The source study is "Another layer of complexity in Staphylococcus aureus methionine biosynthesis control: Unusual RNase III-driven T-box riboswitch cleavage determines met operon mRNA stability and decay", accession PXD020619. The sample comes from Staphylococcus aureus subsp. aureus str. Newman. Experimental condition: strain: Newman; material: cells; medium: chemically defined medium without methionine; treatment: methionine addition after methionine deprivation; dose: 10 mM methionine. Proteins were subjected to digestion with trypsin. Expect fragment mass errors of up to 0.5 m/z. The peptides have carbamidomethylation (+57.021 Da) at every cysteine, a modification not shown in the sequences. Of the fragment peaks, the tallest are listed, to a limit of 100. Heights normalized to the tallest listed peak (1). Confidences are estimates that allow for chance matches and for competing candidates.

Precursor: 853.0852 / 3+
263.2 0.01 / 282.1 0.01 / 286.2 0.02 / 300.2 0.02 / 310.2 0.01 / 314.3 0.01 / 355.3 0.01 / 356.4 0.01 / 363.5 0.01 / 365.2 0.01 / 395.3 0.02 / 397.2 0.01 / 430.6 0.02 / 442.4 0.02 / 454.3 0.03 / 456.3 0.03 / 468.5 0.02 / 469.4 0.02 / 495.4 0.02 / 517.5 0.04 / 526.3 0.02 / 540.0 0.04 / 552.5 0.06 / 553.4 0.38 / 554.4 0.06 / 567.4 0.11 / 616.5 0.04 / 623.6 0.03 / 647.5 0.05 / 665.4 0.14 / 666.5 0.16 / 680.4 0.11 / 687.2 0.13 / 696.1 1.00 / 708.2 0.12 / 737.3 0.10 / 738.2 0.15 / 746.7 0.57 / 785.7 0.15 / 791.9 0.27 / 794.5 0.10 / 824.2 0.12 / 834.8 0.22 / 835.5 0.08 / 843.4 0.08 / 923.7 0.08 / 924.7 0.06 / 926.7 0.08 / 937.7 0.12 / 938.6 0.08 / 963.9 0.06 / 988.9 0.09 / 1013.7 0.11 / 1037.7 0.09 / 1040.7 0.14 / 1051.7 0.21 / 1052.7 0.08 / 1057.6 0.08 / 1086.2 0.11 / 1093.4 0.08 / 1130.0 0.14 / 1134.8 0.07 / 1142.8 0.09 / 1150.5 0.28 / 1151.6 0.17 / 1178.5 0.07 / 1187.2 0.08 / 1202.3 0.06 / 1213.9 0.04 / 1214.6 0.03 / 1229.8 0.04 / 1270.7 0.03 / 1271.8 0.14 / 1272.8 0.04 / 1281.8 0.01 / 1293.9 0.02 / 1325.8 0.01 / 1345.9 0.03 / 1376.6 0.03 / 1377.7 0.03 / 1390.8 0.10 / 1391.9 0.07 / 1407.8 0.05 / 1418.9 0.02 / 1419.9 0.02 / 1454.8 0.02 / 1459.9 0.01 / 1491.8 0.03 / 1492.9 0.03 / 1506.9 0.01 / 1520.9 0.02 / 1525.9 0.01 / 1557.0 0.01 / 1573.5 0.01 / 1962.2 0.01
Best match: SPDSGHEVELVK(+8)EESYFFNISK(+8) - 99%
Monoisotopic mass: 2556.2355 Da | Source protein: Methionine--tRNA ligase (metG, P67578) | Organism: Staphylococcus aureus
Assigned peaks: {"746.7": "y6-NH3", "553.4": "a6", "1150.5": "b11 or b20-NH3^2", "791.9": "y20^3", "1051.7": "b10", "1130.0": "y19^2", "1271.8": "y10", "824.2": "y21^3", "1013.7": "y8", "1086.2": "y18^2", "1390.8": "y11-NH3", "1142.8": "y9", "1052.7": "b10 isotope", "1187.2": "y20^2", "926.7": "y7", "1057.6": "y17^2", "1391.9": "y11-NH3 isotope", "1202.3": "b21^2", "1407.8": "y11", "1272.8": "y10 isotope", "616.5": "y5", "1506.9": "y12"}